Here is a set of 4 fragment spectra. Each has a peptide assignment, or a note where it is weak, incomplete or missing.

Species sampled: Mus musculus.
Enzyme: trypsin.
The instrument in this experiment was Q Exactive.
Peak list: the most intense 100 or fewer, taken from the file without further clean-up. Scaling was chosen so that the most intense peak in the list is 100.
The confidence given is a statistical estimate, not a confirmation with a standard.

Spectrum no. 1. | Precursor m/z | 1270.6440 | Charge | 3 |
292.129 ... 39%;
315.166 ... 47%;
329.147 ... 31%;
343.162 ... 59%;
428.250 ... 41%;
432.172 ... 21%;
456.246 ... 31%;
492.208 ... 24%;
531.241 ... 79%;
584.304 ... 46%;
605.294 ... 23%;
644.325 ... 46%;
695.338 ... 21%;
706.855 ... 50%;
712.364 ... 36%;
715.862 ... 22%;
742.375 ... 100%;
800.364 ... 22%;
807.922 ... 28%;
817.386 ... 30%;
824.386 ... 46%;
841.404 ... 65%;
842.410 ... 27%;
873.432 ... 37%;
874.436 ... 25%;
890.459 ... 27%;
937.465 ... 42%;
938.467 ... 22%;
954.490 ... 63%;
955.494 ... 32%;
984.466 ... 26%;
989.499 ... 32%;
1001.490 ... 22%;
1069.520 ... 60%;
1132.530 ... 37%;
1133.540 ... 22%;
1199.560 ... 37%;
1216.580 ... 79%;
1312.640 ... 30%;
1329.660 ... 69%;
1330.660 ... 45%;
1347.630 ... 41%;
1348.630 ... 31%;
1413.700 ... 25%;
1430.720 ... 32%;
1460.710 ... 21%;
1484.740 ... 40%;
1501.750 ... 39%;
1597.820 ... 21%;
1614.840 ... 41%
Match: LDNLQQEIDFLTALYQAELSQMQTQISETNVIL 0.90
Modified residues: none
Calculated mass: 3808.9081 Da
Bond coverage: 12 of 32
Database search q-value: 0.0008
Precursor neutral mass: 3808.910 Da
Peak assignments: {"1216.580": "b10", "1329.660": "b11", "841.404": "b7", "954.490": "b8", "1069.520": "b9", "343.162": "b3", "315.166": "a3", "584.304": "b5", "824.386": "b7-NH3", "1330.660": "b11 isotope", "937.465": "b8-NH3", "428.250": "a4", "1614.840": "b14", "1484.740": "b13-NH3", "292.129": "YQ internal", "1501.750": "b13", "1199.560": "b10-NH3", "712.364": "b6", "955.494": "b8 isotope", "1430.720": "b12", "329.147": "QAE internal", "456.246": "b4", "1312.640": "b11-NH3", "842.410": "b7 isotope", "1413.700": "b12-NH3", "492.208": "YQAE internal", "938.467": "b8-NH3 isotope", "432.172": "SETN internal", "695.338": "b6-NH3", "1597.820": "b14-NH3"}

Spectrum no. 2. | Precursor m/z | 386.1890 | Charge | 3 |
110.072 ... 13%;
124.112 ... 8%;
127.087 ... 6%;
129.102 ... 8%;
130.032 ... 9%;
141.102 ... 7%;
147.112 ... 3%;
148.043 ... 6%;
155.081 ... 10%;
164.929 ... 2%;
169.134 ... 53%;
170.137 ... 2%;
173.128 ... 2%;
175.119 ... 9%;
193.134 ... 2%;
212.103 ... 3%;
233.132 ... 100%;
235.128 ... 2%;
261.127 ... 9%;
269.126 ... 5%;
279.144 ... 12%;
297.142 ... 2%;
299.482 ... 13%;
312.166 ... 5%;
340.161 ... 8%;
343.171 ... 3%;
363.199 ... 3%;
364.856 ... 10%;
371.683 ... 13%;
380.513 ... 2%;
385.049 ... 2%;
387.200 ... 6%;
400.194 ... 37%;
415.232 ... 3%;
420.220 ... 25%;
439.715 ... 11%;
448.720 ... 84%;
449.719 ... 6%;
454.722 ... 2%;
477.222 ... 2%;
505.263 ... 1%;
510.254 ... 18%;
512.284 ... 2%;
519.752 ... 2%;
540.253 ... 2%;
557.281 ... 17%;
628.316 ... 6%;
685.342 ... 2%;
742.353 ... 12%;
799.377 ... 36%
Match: M[Oxidation]LPGGGAHGSTR 0.99
Modified residues: oxidation on M1
Calculated mass: 1155.5455 Da
Bond coverage: 10 of 11
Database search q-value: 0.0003
Precursor neutral mass: 1155.545 Da
Peak assignments: {"233.132": "a2", "448.720": "y10++", "400.194": "y9++", "799.377": "y9", "420.220": "y4", "557.281": "y5", "110.072": "immonium H", "299.482": "y10+++", "371.683": "y8++", "279.144": "y5++", "742.353": "y8", "439.715": "y10-H2O++", "155.081": "PG internal", "364.856": "precursor-CH4SO+++", "175.119": "y1", "261.127": "b2", "340.161": "PGGGA internal", "127.087": "PG-CO internal", "628.316": "y6", "269.126": "PGGG internal", "212.103": "PGG internal", "343.171": "y7++", "363.199": "y3", "380.513": "precursor-NH3+++", "477.222": "PGGGAH internal", "540.253": "y5-NH3", "685.342": "y7", "505.263": "y11++"}

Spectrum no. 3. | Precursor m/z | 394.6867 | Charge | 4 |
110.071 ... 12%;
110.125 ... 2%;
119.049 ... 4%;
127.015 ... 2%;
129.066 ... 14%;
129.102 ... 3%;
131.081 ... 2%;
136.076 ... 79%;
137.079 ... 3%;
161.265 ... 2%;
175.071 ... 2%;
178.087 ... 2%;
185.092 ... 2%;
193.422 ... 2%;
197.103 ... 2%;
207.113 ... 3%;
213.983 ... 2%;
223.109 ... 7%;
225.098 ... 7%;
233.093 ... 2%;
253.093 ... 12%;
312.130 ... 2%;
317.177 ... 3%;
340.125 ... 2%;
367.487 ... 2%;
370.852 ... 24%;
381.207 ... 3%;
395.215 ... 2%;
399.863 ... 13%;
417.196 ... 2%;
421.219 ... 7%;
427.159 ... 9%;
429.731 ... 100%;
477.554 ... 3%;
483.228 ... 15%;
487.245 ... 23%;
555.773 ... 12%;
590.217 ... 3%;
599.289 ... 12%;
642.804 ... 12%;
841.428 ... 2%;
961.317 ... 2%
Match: GAYSSHDPQGSR[Methyl]GSR 0.75 or GAYSSHDPQGSRGSR[Methyl] 0.05
The doubt is over which residue is modified.
Precursor neutral mass: 1574.718 Da
Peak assignments (top candidate): {"429.731": "y8++", "136.076": "immonium Y", "370.852": "y10+++", "487.245": "y9++", "483.228": "y13+++", "129.066": "b2", "399.863": "y11+++", "110.071": "immonium H", "253.093": "HD internal", "555.773": "y10++", "599.289": "y11++", "642.804": "y12++", "427.159": "SSHD internal", "225.098": "SH internal", "421.219": "y8-NH3++", "137.079": "immonium Y isotope", "317.177": "y6++", "381.207": "y7++", "175.071": "SS internal", "197.103": "SH-CO internal", "312.130": "SSH internal", "340.125": "SHD internal", "841.428": "y8-NH3"}

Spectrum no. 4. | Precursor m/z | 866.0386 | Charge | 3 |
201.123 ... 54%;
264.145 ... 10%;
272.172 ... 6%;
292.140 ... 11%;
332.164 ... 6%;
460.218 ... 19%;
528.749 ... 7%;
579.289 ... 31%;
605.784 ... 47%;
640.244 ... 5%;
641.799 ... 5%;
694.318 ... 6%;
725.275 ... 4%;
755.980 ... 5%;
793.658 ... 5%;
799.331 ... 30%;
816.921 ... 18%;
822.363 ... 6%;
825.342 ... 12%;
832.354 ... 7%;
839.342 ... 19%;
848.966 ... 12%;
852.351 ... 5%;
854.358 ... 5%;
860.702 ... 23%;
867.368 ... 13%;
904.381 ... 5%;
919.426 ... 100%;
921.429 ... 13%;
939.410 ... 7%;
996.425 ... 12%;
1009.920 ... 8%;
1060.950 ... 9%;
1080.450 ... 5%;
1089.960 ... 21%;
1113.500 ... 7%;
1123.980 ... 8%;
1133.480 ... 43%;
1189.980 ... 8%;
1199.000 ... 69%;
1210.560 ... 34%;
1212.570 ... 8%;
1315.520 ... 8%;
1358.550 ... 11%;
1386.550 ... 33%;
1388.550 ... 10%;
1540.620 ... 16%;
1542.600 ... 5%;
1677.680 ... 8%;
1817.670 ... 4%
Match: TVMSGENADEASTAPGHPQDGSYPR with a sodium ion in place of a proton (+21.982 Da); the site is not settled 0.90
Precursor neutral mass: 2595.094 Da
Peak assignments: {"919.426": "y8", "201.123": "b2", "605.784": "y11++", "1210.560": "y11", "1386.550": "b14", "579.289": "y5", "799.331": "y23+++", "460.218": "y8++", "839.342": "b17++", "1540.620": "b16", "996.425": "y19++", "292.140": "PGH internal", "1358.550": "a14", "1060.950": "y20++", "1123.980": "y22-H2O++", "1189.980": "y23-NH3++", "1315.520": "b13", "1677.680": "b17", "528.749": "y9++", "832.354": "y24+++", "939.410": "y18++", "1113.500": "y10", "272.172": "y2", "332.164": "b3", "694.318": "y6", "1080.450": "y21-H2O++"}